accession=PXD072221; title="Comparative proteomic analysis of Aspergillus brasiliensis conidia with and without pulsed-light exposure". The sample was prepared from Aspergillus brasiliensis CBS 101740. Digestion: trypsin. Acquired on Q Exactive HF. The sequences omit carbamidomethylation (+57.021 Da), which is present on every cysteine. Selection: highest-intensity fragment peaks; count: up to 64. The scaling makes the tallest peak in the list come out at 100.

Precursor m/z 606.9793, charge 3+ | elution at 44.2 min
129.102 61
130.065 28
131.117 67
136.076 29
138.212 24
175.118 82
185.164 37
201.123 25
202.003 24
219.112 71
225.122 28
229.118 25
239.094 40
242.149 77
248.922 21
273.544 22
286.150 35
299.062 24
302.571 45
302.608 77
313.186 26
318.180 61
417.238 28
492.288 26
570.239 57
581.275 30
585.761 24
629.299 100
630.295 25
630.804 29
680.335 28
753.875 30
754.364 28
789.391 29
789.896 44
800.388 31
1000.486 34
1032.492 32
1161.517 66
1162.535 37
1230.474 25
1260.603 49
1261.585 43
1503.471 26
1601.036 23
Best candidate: LQAFVVEQEKDDLER, probability 99%
Precursor mass error: +0.1 ppm | Protein's organism: Aspergillus brasiliensis | Neutral mass: 1817.916 Da | Order taken from the database: L1-Q2, Q8-E14
Ions assigned:
129.102 61 unassigned
130.065 28 unassigned
131.117 67 unassigned
136.076 29 unassigned
138.212 24 unassigned
175.118 82 y1
185.164 37 unassigned
201.123 25 unassigned
202.003 24 unassigned
219.112 71 unassigned
225.122 28 b2-NH3
229.118 25 unassigned
239.094 40 unassigned
242.149 77 b2
248.922 21 unassigned
273.544 22 unassigned
286.150 35 y2-H2O
299.062 24 unassigned
302.571 45 unassigned
302.608 77 unassigned
313.186 26 b3
318.180 61 int AFV
417.238 28 unassigned
492.288 26 unassigned
570.239 57 unassigned
581.275 30 y9 2+
585.761 24 unassigned
629.299 100 unassigned
630.295 25 unassigned
630.804 29 y10 2+
680.335 28 y11 2+
753.875 30 y12 2+
754.364 28 unassigned
789.391 29 y13 2+
789.896 44 y13 2+ iso1
800.388 31 unassigned
1000.486 34 unassigned
1032.492 32 y8
1161.517 66 unassigned
1162.535 37 unassigned
1230.474 25 unassigned
1260.603 49 y10
1261.585 43 unassigned
1503.471 26 unassigned
1601.036 23 unassigned